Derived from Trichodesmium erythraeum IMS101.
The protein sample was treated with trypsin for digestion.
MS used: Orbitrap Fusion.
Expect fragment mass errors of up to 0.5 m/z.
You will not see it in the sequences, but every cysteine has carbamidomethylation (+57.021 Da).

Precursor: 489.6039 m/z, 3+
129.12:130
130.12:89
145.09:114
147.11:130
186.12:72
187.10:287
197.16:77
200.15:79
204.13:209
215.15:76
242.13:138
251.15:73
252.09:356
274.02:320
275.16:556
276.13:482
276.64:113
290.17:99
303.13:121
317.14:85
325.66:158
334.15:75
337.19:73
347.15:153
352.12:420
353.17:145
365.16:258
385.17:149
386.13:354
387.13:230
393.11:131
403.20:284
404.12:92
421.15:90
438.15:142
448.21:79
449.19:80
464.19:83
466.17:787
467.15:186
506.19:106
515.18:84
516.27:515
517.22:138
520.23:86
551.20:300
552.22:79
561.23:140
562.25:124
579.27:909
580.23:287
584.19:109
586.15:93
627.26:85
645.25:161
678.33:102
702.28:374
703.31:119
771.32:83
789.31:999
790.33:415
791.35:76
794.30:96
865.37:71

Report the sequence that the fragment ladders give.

The precursor has m/z 489.6039 and charge 3+, which gives a neutral mass of 1465.790 Da.

y series from the C-terminal end, starting value H2O + H+ (19.018):
y1 147.11: +128.09 = K/Q
y2 204.13: +57.02 = G
y3 275.16: +71.03 = A
y4 403.20: +128.04 = K/Q
y5 516.27: +113.07 = L/I
y6 645.25: +128.98 = E
y7 702.28: +57.03 = G
y8 789.31: +87.03 = S
Last y ion to MH+: 677.49 = a gap, left open

b series (read from the N-terminus; start 1.007, a proton):
b2 215.15: +214.14 = tentatively D + V, or L/I + T, order unknown
b3 352.12: +136.97 = H
b4 466.17: +114.05 = N
b5 579.27: +113.10 = L/I
b6 678.33: +99.06 = V

Partial sequence: <gap 214.14>HNLVSGEL(K/Q)AG(K/Q). L is written for L/I.

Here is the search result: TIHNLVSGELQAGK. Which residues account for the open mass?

- TI: calculated 214.132, observed 214.14
Calculated mass 1465.789 Da; observed 1465.790 Da.

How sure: secure, 99%
Matched peaks: y1 at 147.11 | y2 at 204.13 | y3 at 275.16 | y4 at 403.20 | y5 at 516.27 | y6 at 645.25 | y7 at 702.28 | y8 at 789.31 | b2 at 215.15 | b3 at 352.12 | b4 at 466.17 | b5 at 579.27 | b5(2+) at 290.17 | b6 at 678.33 | y2-H2O at 186.12 | y4-H2O at 385.17 | b2-H2O at 197.16 | b3-H2O at 334.15 | b4-H2O at 448.21 | b4-NH3 at 449.19 | b5-H2O at 561.23 | a2 at 187.10 | a4 at 438.15 | y4-NH3 or y8-H2O(2+) at 386.13 | y6-H2O or y12(2+) at 627.26 | b3+i at 353.17 | y4+i at 404.12 | b4+i at 467.15 | y5+i at 517.22 | b5+i at 580.23 | y7+i at 703.31 | y8+i at 790.33